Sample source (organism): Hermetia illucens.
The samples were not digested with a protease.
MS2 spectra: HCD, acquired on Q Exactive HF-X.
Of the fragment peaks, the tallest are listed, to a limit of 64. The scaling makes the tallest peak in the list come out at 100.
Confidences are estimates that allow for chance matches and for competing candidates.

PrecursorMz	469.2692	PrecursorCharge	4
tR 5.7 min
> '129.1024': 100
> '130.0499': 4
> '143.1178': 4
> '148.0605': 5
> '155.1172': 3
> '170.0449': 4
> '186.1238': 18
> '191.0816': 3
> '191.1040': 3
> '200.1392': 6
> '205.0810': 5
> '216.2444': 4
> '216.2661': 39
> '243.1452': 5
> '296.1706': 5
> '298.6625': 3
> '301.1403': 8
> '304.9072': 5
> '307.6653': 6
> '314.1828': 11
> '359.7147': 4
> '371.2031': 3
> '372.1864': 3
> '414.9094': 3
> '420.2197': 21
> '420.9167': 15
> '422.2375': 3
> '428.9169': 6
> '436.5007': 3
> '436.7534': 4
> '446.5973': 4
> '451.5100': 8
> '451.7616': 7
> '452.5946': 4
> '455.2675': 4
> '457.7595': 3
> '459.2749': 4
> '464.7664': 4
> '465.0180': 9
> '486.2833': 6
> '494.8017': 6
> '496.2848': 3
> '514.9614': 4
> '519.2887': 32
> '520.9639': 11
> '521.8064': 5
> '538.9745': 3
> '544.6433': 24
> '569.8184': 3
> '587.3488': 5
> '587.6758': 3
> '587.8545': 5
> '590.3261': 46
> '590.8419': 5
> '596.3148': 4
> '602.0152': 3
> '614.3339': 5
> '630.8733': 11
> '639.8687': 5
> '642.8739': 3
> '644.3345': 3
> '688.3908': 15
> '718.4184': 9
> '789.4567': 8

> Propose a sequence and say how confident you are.
GGKAGKDSGKAKAKAVSRSA
Assignment confidence: 99%

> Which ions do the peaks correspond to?
186.1238 = internal-GK; 200.1392 = internal-KA; 243.1452 = b3+; 296.1706 = b4-H2O+; 298.6625 = b7-H2O++; 307.6653 = b7++; 314.1828 = b4+; 359.7147 = y7++; 371.2031 = b5+; 372.1864 = internal-AGKD; 420.2197 = y4+; 420.9167 = y13+++; 428.9169 = b14+++; 452.5946 = b15+++; 459.2749 = y9++; 464.7664 = parent-H2O++++; 465.0180 = parent-NH3++++; 486.2833 = y10-NH3++; 494.8017 = y10++; 519.2887 = y5+; 520.9639 = y16+++; 544.6433 = y17+++; 569.8184 = b13-H2O++; 587.3488 = y12++; 587.8545 = y12++ isotope; 590.3261 = y6+; 596.3148 = b7-H2O+; 630.8733 = y13++; 642.8739 = b14++; 688.3908 = y14++; 718.4184 = y7+; 789.4567 = y8+

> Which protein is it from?
Histone H2A (HERILL_LOCUS12911, A0A7R8V2G8), residues 3 to 22.

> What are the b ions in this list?
b3, b4, b5, b7, b14 and b15.

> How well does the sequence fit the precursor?
The theoretical value, m/z 469.2696, yields a relative error of -0.9 ppm.

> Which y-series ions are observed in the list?
y4, y5, y6, y7, y8, y9, y10, y12, y13, y14, y16 and y17.